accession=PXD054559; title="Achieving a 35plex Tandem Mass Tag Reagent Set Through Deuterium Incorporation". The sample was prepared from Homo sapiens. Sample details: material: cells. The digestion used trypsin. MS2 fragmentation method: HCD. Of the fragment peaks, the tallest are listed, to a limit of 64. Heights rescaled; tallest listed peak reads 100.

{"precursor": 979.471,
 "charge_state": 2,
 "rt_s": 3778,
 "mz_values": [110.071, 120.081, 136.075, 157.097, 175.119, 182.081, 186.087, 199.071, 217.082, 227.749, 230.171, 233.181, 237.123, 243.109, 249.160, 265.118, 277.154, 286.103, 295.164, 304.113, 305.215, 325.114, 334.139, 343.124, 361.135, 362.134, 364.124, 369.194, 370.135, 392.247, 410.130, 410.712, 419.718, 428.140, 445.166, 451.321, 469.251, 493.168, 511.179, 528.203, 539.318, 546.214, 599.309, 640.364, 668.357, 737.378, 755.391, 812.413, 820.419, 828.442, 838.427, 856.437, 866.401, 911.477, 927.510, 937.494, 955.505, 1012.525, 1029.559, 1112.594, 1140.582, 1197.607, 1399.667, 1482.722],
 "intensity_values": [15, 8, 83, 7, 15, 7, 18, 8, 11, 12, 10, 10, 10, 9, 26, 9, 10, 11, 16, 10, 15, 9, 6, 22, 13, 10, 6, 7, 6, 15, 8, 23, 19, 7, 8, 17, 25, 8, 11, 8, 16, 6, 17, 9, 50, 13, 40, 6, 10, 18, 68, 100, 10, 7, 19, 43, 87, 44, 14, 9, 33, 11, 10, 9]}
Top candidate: [TMTpro]-SFESTVGQGSDTYIY
Reliability: 0.99
PTMs: a TMTpro tag on the N-terminus | Monoisotopic mass: 1956.9277 Da | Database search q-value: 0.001 | Protein match: Cation-dependent mannose-6-phosphate receptor (M6PR, P20645) | Position in protein: 59-73 | Protein's organism: Homo sapiens | Precursor neutral mass: 1956.927 Da | Specificity: one end was not made by the enzyme | Order taken from the database: S10-D11, T12-Y13
Peak labels:
856.437	b5
955.505	b6
136.075	Y immonium
838.427	b5-H2O
668.357	b3
1012.525	b7
937.494	b6-H2O
755.391	b4
1140.582	b8
927.510	a6
186.087	int(GQ)
828.442	a5
295.164	y2
539.318	b2
392.247	b1
305.215	intact tag
361.135	int(GSDT)
737.378	b4-H2O
286.103	int(SDT-H2O)
1197.607	b9
217.082	int(ES)
237.123	int(TY-CO)
1399.667	b11
277.154	y2-H2O
304.113	int(SDT)
640.364	a3
1112.594	a8
265.118	int(TY)
243.109	int(GQG)
199.071	int(ES-H2O)
120.081	F immonium
157.097	int(VG)
182.081	y1